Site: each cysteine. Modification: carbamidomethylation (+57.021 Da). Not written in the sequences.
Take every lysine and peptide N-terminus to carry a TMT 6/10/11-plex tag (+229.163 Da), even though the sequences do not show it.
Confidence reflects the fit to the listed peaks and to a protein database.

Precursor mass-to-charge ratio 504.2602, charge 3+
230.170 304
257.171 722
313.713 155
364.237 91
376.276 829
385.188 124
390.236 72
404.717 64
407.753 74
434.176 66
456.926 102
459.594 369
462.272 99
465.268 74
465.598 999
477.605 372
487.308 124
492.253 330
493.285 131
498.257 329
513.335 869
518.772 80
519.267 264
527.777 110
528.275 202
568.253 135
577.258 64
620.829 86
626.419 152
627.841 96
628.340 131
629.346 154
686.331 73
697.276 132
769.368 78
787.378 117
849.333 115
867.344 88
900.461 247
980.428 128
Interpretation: S(+79.97)EGNSTLHK
Chance of being right: 99%
Molecular formula: C55[13C]8H106N15[15N]2O23P | Error: -0.4 ppm | Matched intensity: 55% | Cleavages seen: 6 of 8 | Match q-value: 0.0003 | From protein: Metacaspase-2 (MCA2, Q8IL84) | Position in protein: 461-469 | Organism: Plasmodium falciparum | Observed mass: 1509.759 Da | Stretches of unproven order: S1-E2, G3-N4
Assignments: 230.170 (whole tag), 257.171 (y2(2+)), 313.713 (y3(2+)), 364.237 (y4(2+)), 376.276 (y1), 407.753 (y5(2+)), 493.285 (y7(2+)), 498.257 (parent-H2O(3+)), 513.335 (y2), 519.267 (b8-H3PO4(2+)), 568.253 (b8(2+)), 626.419 (y3), 686.331 (b5-H3PO4), 697.276 (b4), 787.378 (b6-H3PO4), 867.344 (b6-H2O), 900.461 (b7-H3PO4), 980.428 (b7-H2O)

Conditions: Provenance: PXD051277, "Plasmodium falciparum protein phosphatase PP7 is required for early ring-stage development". Source organism: Plasmodium falciparum 3D7. Recorded for this sample: strain: 3D7 DiCre PP7-HA:loxP; material: schizonts (saponin-lysed parasite pellet); medium: RPMI 1640 with Albumax II in human erythrocytes; extract: SMOAC phosphopeptide enrichment, basic reversed-phase fractionation; tmt channels: vehicle (DMSO) vs rapamycin-induced PP7 disruption, 5 each; fraction: fraction 4. The digesting enzyme was trypsin. The spectra come from Orbitrap Eclipse, and fragmentation was by CID.